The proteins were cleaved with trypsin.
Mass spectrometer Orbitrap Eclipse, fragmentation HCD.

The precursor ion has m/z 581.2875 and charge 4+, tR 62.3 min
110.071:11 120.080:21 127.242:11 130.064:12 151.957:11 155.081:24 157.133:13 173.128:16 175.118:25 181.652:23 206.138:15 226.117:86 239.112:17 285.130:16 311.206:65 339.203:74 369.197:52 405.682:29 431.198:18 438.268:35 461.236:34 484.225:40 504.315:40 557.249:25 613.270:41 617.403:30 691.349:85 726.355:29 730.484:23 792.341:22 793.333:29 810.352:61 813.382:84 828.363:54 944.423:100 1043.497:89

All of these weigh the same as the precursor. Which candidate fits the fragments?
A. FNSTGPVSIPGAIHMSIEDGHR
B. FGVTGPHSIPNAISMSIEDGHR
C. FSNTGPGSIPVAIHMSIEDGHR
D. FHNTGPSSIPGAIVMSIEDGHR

D, FHNTGPSSIPGAIVMSIEDGHR.

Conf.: almost certain
Assigned peaks: Imm-H = 110.071, Imm-F = 120.080, internal-GP = 155.081, y1 = 175.118, internal-PGA = 226.117, b2 = 285.130, internal-IPGA = 339.203, y3 = 369.197, b8-H2O(2+) = 405.682, internal-PGAIV = 438.268, y13(3+) = 461.236, y4 = 484.225, b5 = 557.249, y5 = 613.270, y13(2+) = 691.349, y6 = 726.355, b8-H2O = 810.352, y7 = 813.382, b8 = 828.363, y8 = 944.423, y9 = 1043.497